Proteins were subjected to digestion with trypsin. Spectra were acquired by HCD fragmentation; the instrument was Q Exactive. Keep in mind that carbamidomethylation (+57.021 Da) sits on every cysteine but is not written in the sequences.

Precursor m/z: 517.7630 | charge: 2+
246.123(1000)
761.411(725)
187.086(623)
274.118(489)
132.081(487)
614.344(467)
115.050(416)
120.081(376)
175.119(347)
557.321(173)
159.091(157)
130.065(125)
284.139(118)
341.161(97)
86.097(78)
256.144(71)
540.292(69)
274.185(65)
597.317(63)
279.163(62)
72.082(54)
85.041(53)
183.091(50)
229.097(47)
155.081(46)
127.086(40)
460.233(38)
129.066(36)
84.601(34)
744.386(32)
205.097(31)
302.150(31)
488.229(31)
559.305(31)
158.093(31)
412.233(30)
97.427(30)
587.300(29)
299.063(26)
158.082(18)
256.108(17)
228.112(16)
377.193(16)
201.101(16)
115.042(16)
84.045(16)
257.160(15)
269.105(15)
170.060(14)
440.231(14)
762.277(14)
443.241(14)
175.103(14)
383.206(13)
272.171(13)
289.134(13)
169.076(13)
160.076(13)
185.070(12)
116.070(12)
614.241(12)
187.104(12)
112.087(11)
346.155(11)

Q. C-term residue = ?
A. Arginine (R).

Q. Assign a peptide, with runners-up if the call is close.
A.
1) SWFGPWVR: near certain

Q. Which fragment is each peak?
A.
72.082,immonium V
112.087,immonium R-17
120.081,immonium F
127.086,int. GP-28
155.081,int. GP
158.093,y1-17
159.091,immonium W
175.119,y1
205.097,int. FG
246.123,a2
256.108,b2-18
256.144,int. PW-28
257.160,y2-17
274.118,b2
274.185,y2
279.163,y4(2+)
284.139,int. PW
302.150,int. FGP
341.161,int. GPW
383.206,int. PWV
440.231,int. GPWV
443.241,y3-17
488.229,int. WFGP
540.292,y4-17
557.321,y4
597.317,y5-17
614.344,y5
744.386,y6-17
761.411,y6

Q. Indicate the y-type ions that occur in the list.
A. y1, y2, y4, y5 and y6.

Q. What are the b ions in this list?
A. b2.

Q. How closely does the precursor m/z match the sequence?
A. The calculated m/z equals 517.7640; accordingly, the error equals -1.9 ppm.

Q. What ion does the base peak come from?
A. What appears at m/z 246.123 is a2, namely the first 2 residues (SW), charge 1+, minus CO.